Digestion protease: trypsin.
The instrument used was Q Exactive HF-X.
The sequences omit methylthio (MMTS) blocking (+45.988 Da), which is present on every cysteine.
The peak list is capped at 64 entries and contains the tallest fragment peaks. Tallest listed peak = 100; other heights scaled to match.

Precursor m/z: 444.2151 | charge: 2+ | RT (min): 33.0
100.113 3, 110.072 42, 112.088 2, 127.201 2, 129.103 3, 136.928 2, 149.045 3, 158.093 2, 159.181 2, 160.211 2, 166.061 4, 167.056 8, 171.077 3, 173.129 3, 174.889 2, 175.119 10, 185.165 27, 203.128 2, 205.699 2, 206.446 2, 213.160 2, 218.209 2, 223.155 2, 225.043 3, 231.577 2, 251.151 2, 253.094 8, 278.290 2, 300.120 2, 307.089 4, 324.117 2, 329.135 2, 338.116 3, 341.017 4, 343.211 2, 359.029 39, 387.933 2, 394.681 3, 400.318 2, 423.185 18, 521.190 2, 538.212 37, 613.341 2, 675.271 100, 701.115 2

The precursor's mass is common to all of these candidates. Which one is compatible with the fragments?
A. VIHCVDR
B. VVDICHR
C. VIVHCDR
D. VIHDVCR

Selected: D, VIHDVCR. Match counts for b and y ions: 5 for A, 2 for B, 4 for C and 7 for D.

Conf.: very strong, 99%
Fragment matches: 110.072 -> immonium H | 112.088 -> immonium R-NH3 | 158.093 -> y1-NH3 | 175.119 -> y1 | 185.165 -> a2 | 213.160 -> b2 | 223.155 -> int IH-CO | 251.151 -> int IH | 253.094 -> int HD | 307.089 -> y2-NH3 | 324.117 -> y2 | 329.135 -> y5-H2O(2+) | 394.681 -> y6(2+) | 423.185 -> y3 | 521.190 -> y4-NH3 | 538.212 -> y4 | 675.271 -> y5